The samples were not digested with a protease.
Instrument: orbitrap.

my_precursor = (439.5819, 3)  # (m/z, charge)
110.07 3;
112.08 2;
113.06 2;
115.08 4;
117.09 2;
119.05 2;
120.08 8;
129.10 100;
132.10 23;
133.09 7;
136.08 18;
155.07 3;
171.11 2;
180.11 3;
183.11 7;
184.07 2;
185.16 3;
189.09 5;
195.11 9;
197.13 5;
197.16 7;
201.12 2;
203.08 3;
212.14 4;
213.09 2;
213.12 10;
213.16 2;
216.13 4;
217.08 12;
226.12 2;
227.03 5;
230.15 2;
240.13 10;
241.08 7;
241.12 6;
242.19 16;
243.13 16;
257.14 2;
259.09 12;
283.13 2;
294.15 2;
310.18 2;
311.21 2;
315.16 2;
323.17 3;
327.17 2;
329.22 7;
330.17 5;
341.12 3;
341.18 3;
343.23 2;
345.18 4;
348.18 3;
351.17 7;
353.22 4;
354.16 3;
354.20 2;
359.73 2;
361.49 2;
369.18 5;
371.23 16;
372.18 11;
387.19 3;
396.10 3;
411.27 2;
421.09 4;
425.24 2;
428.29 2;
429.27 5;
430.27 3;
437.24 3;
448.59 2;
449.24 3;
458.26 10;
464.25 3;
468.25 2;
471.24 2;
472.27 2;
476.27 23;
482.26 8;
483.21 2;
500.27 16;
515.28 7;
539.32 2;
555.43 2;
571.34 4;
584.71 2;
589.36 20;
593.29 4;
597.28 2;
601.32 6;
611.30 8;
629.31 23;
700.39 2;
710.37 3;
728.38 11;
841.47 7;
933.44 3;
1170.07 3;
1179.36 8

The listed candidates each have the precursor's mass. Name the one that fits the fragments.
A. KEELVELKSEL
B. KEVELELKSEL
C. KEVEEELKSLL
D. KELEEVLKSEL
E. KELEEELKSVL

D, namely KELEEVLKSEL. Matched b and y ions per candidate: 8 for A, 6 for B, 1 for C, 10 for D and 5 for E.

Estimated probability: 0.99
Identified fragments: {"y_1": 132.10, "y_3": 348.18, "y_4": 476.27, "y_5": 589.36, "b_3": 371.23, "b_4": 500.27, "b_5": 629.31, "b_5(2+)": 315.16, "b_6": 728.38, "b_7": 841.47, "y_2-18": 243.13, "y_3-18": 330.17, "y_4-18": 458.26, "y_5-18": 571.34, "b_2-18": 240.13, "b_2-17": 241.12, "b_3-18": 353.22, "b_3-17": 354.20, "b_4-18": 482.26, "b_5-18": 611.30, "b_6-18": 710.37, "a_2": 230.15, "a_3": 343.23, "a_4": 472.27, "a_5": 601.32, "a_6": 700.39, "internal LKS-18": 311.21, "internal KSE-18": 327.17, "internal LKS": 329.22, "internal KSE": 345.18, "internal ELE-18": 354.16, "internal ELE": 372.18, "internal VLKS": 428.29, "internal LEEV": 471.24}